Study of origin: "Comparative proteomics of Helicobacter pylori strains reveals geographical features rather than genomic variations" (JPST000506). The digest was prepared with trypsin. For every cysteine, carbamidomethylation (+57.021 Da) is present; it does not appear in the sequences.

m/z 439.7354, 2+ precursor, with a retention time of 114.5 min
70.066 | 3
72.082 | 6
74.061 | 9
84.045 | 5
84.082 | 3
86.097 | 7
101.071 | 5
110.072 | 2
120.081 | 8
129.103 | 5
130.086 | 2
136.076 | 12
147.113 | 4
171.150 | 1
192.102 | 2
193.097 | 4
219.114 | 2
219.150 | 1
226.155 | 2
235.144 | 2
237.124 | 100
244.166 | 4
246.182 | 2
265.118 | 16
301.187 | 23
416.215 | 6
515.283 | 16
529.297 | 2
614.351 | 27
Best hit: TYVVDGPK
Probability: 99%
Molecular formula: C40H63N9O13 | Backbone bonds with an ion: 6 of 7
Peak identities: y1 147.113; y2 244.166; y3 301.187; y4 416.215; y5 515.283; y6 614.351; b2 265.118; y1-H2O 129.103; y1-NH3 130.086; y2-H2O 226.155; a1 74.061; a2 237.124; P immonium 70.066; V immonium 72.082; K-NH3 immonium 84.082; Y immonium 136.076